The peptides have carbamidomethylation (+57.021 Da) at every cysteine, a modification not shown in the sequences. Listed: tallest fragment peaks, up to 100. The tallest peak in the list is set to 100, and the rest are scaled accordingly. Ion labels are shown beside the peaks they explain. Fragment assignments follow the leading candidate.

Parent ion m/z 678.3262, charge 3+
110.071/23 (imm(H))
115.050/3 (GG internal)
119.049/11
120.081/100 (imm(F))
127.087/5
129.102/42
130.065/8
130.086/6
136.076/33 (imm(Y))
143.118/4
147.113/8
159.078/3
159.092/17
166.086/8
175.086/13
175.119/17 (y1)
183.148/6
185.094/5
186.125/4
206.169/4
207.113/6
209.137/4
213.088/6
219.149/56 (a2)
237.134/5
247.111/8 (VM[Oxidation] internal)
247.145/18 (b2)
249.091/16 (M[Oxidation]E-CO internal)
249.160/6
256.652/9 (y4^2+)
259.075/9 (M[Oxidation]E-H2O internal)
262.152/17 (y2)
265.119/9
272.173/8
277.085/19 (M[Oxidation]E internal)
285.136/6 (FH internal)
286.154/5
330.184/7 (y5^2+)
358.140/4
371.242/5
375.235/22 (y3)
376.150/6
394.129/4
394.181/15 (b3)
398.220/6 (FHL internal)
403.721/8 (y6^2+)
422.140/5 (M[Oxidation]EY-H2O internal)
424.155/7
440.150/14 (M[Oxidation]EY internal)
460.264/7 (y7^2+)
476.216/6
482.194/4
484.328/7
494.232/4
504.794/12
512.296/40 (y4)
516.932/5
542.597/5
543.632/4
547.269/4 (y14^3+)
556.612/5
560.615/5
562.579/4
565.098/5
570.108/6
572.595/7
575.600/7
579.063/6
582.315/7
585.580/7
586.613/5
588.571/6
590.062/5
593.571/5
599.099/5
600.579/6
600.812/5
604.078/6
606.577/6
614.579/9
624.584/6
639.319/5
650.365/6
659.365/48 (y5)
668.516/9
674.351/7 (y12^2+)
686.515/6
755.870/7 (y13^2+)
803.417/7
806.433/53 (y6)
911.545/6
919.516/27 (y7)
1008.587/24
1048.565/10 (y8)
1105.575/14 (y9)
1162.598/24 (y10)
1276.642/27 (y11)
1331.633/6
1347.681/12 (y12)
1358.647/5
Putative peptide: FVM[Oxidation]EYANGGELFFHLSR, probability 99%
Formula: C94H133N23O26S; Bond coverage: 15 of 16; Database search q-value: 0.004; Measured neutral mass: 2031.957 Da; Cleavage: one end was not made by the enzyme; Residues whose order the peaks leave open: F1-V2

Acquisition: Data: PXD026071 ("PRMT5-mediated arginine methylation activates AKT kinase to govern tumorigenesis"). Derived from Homo sapiens. The sample: strain: HEK293T; material: cells; genotype: HA-AKT1 overexpression; time: 48 h post transfection; extract: HA immunoprecipitation, AKT1 gel band. Cleavage enzyme: trypsin. Mass spectrometer Orbitrap Fusion Lumos, fragmentation HCD.